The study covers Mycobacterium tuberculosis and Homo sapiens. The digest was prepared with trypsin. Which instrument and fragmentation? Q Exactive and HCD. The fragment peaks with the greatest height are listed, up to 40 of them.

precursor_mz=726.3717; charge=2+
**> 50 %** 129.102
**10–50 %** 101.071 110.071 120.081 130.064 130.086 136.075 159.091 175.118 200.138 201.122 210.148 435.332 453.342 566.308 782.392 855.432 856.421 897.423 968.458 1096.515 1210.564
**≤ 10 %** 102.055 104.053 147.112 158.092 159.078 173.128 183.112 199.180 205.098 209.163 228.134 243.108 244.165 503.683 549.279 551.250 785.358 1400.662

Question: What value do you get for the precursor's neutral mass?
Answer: It comes to 1450.729 Da, via (m/z − 1.00728) × 2.

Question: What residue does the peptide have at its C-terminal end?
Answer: R, arginine.

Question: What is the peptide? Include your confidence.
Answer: IKNQADCIPFFR 98%

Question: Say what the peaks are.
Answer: y1 +R = 175.118; y4 +PFF = 566.308; y6 +CI = 782.392; y7 +D = 897.423; y8 +A = 968.458; y9 +Q = 1096.515; y10 +N = 1210.564; y1-NH3 = 158.092; y4-NH3 = 549.279; imm Q = 101.071; imm F = 120.081